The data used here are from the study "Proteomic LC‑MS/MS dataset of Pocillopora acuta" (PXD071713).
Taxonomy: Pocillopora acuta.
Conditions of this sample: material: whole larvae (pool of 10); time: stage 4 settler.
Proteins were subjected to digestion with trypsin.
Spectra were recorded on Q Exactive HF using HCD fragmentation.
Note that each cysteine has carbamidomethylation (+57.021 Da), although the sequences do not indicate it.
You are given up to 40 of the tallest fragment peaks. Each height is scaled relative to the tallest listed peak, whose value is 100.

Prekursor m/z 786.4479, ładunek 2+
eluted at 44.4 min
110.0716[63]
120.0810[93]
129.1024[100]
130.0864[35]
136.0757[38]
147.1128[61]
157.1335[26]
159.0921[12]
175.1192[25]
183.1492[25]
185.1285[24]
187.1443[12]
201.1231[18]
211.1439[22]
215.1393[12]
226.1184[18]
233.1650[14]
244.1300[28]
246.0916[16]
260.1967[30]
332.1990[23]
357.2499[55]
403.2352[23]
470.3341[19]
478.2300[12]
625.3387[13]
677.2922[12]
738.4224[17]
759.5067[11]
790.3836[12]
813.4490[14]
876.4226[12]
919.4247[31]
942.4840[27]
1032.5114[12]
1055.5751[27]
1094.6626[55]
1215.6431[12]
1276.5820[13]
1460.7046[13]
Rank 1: KDSFPLVWELPLK
Certainty: 0.99
Modifications: none
Formula: C77H118N16O19
Calculated monoisotopic mass: 1570.8759 Da
Explained intensity: 52%
Bonds covered: 6 of 12
Measured neutral mass: 1570.881 Da
Stretches of unproven order: K1-D2, S3-F4, P5-E9
Fragment annotation:
147.1128: y1
260.1967: y2
357.2499: y3
470.3341: y4
1094.6626: y9
244.1300: b2
478.2300: b4
1215.6431: b10
129.1024: y1-18
130.0864: y1-17
226.1184: b2-18
625.3387: PLVWE internal
738.4224: PLVWEL internal
120.0810: F immonium
159.0921: W immonium